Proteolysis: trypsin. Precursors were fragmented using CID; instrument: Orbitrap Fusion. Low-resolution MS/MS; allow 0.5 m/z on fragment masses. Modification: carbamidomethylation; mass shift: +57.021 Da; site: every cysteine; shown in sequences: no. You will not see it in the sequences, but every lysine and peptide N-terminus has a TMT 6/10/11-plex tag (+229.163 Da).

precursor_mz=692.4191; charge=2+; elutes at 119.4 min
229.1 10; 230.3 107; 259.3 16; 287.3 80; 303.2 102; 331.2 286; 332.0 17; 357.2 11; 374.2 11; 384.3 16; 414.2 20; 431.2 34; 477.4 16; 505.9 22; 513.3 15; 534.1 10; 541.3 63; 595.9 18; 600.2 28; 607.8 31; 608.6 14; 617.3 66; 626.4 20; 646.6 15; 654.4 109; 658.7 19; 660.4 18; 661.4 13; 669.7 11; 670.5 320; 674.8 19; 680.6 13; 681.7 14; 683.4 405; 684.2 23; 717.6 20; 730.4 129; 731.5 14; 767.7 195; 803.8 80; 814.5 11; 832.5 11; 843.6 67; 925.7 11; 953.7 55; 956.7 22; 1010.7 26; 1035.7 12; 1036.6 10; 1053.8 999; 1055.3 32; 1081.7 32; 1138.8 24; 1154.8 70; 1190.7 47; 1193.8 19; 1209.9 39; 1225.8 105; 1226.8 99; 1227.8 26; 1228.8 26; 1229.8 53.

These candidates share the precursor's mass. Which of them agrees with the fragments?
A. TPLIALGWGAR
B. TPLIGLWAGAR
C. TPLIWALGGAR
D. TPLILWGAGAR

TPLILWGAGAR, listed as D.

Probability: 99%
Peak assignments:
| m/z | ion |
|---|---|
| 431.2 | y5 |
| 617.3 | y6 +W |
| 730.4 | y7 +L |
| 843.6 | y8 +I |
| 956.7 | y9 +L |
| 1053.8 | y10 +P |
| 331.2 | b1 +T |
| 541.3 | b3 +PL |
| 654.4 | b4 +I |
| 767.7 | b5 +L |
| 953.7 | b6 +W |
| 1010.7 | b7 +G |
| 1081.7 | b8 +A |
| 1138.8 | b9 +G |
| 1209.9 | b10 +A |
| 414.2 | y5-NH3 |
| 600.2 | y6-NH3 |
| 303.2 | y3 or a1 |
| 683.4 | prec-H2O^2 |
| 731.5 | y7 isotope |